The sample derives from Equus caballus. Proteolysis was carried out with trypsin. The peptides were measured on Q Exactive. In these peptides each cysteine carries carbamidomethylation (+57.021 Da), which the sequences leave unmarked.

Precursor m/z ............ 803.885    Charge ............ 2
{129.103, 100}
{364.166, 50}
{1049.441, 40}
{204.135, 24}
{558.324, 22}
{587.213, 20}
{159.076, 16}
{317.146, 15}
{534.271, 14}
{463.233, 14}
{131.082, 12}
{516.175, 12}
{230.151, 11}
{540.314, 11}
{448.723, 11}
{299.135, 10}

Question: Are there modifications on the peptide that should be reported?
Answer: Nope.

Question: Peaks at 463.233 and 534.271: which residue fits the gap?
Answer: The interval measures 71.038 and matches alanine (A), residue mass 71.037.

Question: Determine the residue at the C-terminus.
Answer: Lysine, K.

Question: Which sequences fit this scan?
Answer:
#1 ASGTKLPECEAVCGK (0.99)

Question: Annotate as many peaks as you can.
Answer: 129.10 y_1-H2O, 131.08 a_2, 159.08 b_2, 204.14 y_2, 230.15 TK internal, 299.14 b_4-H2O, 317.15 b_4, 364.17 y_3, 463.23 y_4, 516.18 PECE internal, 534.27 y_5, 540.31 b_6-H2O, 558.32 b_6, 587.21 PECEA internal, 1049.44 y_9

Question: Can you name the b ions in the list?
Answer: b2, b4 and b6.